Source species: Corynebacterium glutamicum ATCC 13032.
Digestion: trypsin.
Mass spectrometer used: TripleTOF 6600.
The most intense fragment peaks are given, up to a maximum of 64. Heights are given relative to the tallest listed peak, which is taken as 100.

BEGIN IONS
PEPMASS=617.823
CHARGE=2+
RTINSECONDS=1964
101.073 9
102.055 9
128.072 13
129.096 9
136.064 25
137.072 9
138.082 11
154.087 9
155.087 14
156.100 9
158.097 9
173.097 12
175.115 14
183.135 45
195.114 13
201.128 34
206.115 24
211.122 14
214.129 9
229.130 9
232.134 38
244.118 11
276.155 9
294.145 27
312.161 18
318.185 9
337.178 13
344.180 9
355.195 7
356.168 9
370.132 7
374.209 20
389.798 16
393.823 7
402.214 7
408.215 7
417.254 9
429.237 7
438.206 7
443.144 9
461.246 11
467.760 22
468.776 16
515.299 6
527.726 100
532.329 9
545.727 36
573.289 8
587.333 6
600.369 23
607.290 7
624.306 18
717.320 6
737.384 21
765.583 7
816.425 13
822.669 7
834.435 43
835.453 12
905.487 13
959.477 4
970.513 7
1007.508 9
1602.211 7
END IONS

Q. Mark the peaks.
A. a1+ 102.055, y1+ 175.115, b3-H2O+ 312.161, y4+ 461.246, y5-NH3+ 607.290, y5+ 624.306, y6+ 737.384, y7-H2O+ 816.425, y7+ 834.435, y8+ 905.487

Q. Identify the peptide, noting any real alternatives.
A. EVTAPIYAQSR (0.99)